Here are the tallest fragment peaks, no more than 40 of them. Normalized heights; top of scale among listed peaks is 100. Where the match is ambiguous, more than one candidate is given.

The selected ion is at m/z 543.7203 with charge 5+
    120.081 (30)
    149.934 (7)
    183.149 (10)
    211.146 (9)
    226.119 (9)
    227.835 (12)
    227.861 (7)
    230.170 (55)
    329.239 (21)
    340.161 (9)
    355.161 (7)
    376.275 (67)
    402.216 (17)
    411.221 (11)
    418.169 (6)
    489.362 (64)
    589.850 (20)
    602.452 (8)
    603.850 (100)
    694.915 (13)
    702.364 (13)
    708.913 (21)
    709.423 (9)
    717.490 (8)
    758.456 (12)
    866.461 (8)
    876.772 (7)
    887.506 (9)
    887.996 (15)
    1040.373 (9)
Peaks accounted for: y1 +K[TMT6plex] = 376.275 | y2 +I = 489.362 | y3 +L = 602.452 | b1 +[TMT6plex]-V = 329.239 | b4 +FDE[Dehydrated] = 702.364 | b6 2+ +FK[TMT6plex] = 603.850 | b8 2+ +PL = 708.913 | b9 2+ +V = 758.456 | b11 2+ +EE = 887.506 | int(PL-CO) = 183.149 | int(PL) = 211.146 | int(PQ) = 226.119 | int(PQN) = 340.161 | int(EPQ) = 355.161 | immonium F = 120.081 | intact tag = 230.170
Possible peptides:
1. [TMT6plex]-VFDE[Dehydrated]FK[TMT6plex]PLVEEPQNLIK[TMT6plex] (45%)
2. [TMT6plex]-VFD[Dehydrated]EFK[TMT6plex]PLVEEPQNLIK[TMT6plex] (45%)
Same sequence; the site is what is uncertain.
Observed mass: 2713.565 Da

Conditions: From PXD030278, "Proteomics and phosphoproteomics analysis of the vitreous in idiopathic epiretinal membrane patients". Sample: Homo sapiens. Sample conditions: material: vitreous humor. Proteolysis: trypsin. Spectra were recorded on Orbitrap Exploris 480 using HCD fragmentation.